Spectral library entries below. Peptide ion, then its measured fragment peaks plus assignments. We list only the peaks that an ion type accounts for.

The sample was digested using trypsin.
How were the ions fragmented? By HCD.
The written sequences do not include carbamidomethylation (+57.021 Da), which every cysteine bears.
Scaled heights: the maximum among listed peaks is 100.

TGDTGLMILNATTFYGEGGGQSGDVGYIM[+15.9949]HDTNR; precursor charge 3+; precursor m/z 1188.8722
159.076 13 <b2>; 175.119 14 <y1>; 272.160 13 <internal-TGL>; 274.104 48 <b3>; 375.153 15 <b4>; 390.208 72 <y3>; 414.163 14 <b5-H2O>; 432.175 32 <b5>
505.240 46 <y4>; 517.261 32 <a6>; 527.248 41 <b6-H2O>; 545.257 56 <b6>; 642.293 100 <y5>; 658.278 54 <b7-H2O>; 676.300 58 <b7>; 725.334 36 <y6-CH4SO>
983.438 15 <y19²⁺>; 1064.954 33 <y20²⁺>; 1122.494 53 <y9>; 1221.572 44 <y10>; 1239.534 14 <y23²⁺>; 1332.064 30 <y25²⁺>; 1332.576 69 <y25²⁺ 13C>; 1356.613 30 <y26-CH4SO²⁺>
1388.615 58 <y26²⁺>; 1445.169 16 <y27²⁺>; 1445.666 43 <y27²⁺ 13C>; 1480.642 14 <y13>; 1715.767 14 <y17-CH4SO>; 1779.786 13 <y17>; 1965.849 28 <y19>
Match probability: 99%

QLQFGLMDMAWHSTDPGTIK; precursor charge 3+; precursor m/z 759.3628
147.112 8 <y1>; 159.091 8 <W immonium>; 214.155 24 <a2>; 224.139 12 <b2-H2O>; 225.123 12 <b2-NH3>; 238.118 4 <internal-PGT-H2O>; 242.149 12 <b2>; 247.075 4 <internal-MD>
256.129 5 <internal-PGT>; 260.197 7 <y2>; 324.146 3 <internal-WH>; 352.198 7 <b3-H2O>; 353.181 28 <b3-NH3>; 369.214 7 <internal-PGTI>; 370.208 8 <b3>; 441.172 11 <internal-HSTD>
478.248 3 <y9²⁺>; 497.308 10 <y5-H2O>; 500.250 4 <b4-NH3>; 515.318 100 <y5>; 557.272 6 <b5-NH3>; 672.321 4 <y12²⁺>; 795.359 6 <y14²⁺>; 800.408 3 <b7-H2O>
818.425 16 <b7>; 872.377 7 <b15-H2O²⁺>; 880.412 6 <y16²⁺>; 880.914 7 <y16²⁺ 13C>; 915.438 4 <b8-H2O>; 953.945 4 <y17²⁺>; 954.447 7 <y17²⁺ 13C>; 955.480 20 <y9>
1009.469 4 <y18-NH3²⁺>; 1046.488 4 <b9-H2O>; 1117.523 4 <b10-H2O>; 1141.563 8 <y10>; 1212.600 5 <y11>; 1458.659 5 <b12>
Match probability: 99%

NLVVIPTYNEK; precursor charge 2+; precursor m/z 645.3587
147.112 2 <y1>; 171.148 2 <internal-VV-CO>; 181.097 2 <internal-PT-H2O>; 185.164 2 <internal-LV-CO>; 199.107 2 <internal-PT>; 199.144 6 <internal-VV>; 200.139 61 <a2>; 213.159 2 <internal-LV>
228.134 44 <b2>; 244.094 2 <internal-NE>; 276.157 2 <y2>; 278.115 1 <internal-YN>; 299.208 4 <a3>; 309.191 4 <b3-H2O>; 310.177 4 <b3-NH3>; 327.202 55 <b3>
344.161 2 <internal-PTY-H2O>; 362.171 2 <internal-PTY>; 373.172 2 <y3-NH3>; 390.198 12 <y3>; 426.271 12 <b4>; 476.214 7 <internal-PTYN>; 553.259 9 <y4>; 605.257 8 <internal-PTYNE>
654.308 4 <y5>; 733.349 7 <y6-H2O>; 734.341 11 <y6-NH3>; 751.361 100 <y6>; 847.415 3 <y7-NH3>; 864.447 25 <y7>; 963.515 27 <y8>; 1062.582 17 <y9>
Match probability: 99%

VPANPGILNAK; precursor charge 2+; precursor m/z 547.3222
141.102 22 <internal-PA-CO>; 147.112 7 <y1>; 155.081 3 <internal-PG>; 169.097 38 <internal-PA>; 169.133 18 <a2>; 186.088 2 <internal-AN>; 197.128 20 <b2>; 200.138 2 <y2-H2O>
212.102 1 <internal-NP>; 218.150 8 <y2>; 228.134 2 <internal-LN>; 250.155 3 <b3-H2O>; 268.165 16 <b3>; 283.140 52 <internal-PAN>; 315.165 3 <y3-NH3>; 332.192 17 <y3>
354.213 5 <a4>; 356.722 9 <y7²⁺>; 365.182 6 <b4-NH3>; 381.250 6 <internal-PGIL>; 382.207 14 <b4>; 413.743 3 <y8²⁺>; 428.249 2 <y4-NH3>; 445.276 22 <y4>
489.274 3 <y10-NH3²⁺>; 495.294 7 <internal-PGILN>; 497.786 33 <y10²⁺>; 536.282 2 <b6>; 550.299 6 <internal-PANPGI>; 558.361 2 <y5>; 566.330 8 <internal-PGILNA>; 615.380 15 <y6>
695.410 7 <y7-NH3>; 712.433 100 <y7>; 826.477 34 <y8>; 897.510 30 <y9>; 994.567 11 <y10>
Match probability: 99%